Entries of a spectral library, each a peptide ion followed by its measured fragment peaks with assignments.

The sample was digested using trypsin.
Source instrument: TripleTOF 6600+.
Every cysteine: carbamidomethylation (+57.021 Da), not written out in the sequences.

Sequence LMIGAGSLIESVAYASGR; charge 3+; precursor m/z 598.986
{120.081, 8},
{129.103, 8},
{136.073, 8} <imm(Y)>,
{159.113, 12},
{171.115, 8},
{175.118, 8} <y1>,
{217.136, 39} <a2>,
{245.130, 24} <b2>,
{288.135, 8},
{298.143, 12},
{319.170, 8} <y3>,
{358.213, 12} <b3>,
{368.189, 12},
{373.171, 4},
{390.157, 4},
{390.208, 69} <y4>,
{486.273, 20} <b5>,
{487.256, 8},
{499.287, 12},
{536.785, 8},
{553.264, 84} <y5>,
{569.318, 10},
{577.324, 8},
{612.350, 12},
{624.311, 100} <y6>,
{630.328, 12} <b7>,
{697.338, 16},
{712.866, 8},
{723.383, 24} <y7>,
{725.403, 26} <b8-H2O>,
{743.414, 33} <b8>,
{794.424, 8},
{810.419, 52} <y8>,
{828.696, 8},
{843.540, 16},
{856.498, 28} <b9>,
{876.404, 8},
{939.446, 16} <y9>,
{973.474, 8},
{985.541, 12} <b10>,
{986.521, 8},
{997.547, 9},
{998.563, 4},
{1008.483, 8},
{1053.512, 12},
{1053.571, 4},
{1054.553, 24} <b11-H2O>,
{1072.555, 20} <b11>,
{1291.715, 3},
{1377.786, 3},
{1407.709, 4}
Confidence: secure

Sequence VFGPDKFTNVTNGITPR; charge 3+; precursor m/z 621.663
{110.075, 4},
{120.079, 19} <imm(F)>,
{129.106, 4},
{130.063, 4},
{173.127, 4},
{186.127, 4},
{199.184, 6},
{216.094, 6},
{219.149, 60} <a2>,
{226.093, 6},
{247.144, 15} <b2>,
{272.174, 8} <y2>,
{284.162, 8},
{304.164, 12} <b3>,
{329.191, 8} <y6++>,
{341.181, 6} <int(PDK)>,
{373.220, 35} <y3>,
{398.201, 9} <int(GPDK)>,
{400.736, 8},
{402.244, 8},
{486.298, 29} <y4>,
{503.750, 8} <b9++>,
{543.321, 54} <y5>,
{545.269, 21},
{553.285, 6} <b10++>,
{594.795, 12} <b11-H2O++>,
{602.353, 8},
{603.803, 10} <b11++>,
{657.364, 75} <y6>,
{689.340, 8} <b13++>,
{703.407, 8},
{741.386, 13} <y7-NH3>,
{743.335, 10},
{758.412, 100} <y7>,
{780.406, 12} <y14++>,
{800.466, 27},
{808.924, 75} <y15++>,
{828.421, 8},
{857.484, 8} <y8>,
{859.429, 25},
{874.461, 8},
{882.453, 17} <y16++>,
{960.477, 6},
{971.519, 6} <y9>,
{989.480, 6} <b9-NH3>,
{1006.493, 60} <b9>,
{1016.605, 4},
{1029.503, 4},
{1072.567, 8} <y10>,
{1088.003, 2},
{1088.554, 6} <b10-NH3>,
{1105.567, 29} <b10>,
{1106.586, 6},
{1107.506, 4},
{1155.546, 2},
{1155.598, 2},
{1206.587, 8},
{1206.651, 4},
{1219.640, 6} <y11>,
{1281.644, 2},
{1292.589, 2},
{1462.789, 4},
{1599.795, 21} <y15-NH3>,
{1844.975, 10}
Confidence: secure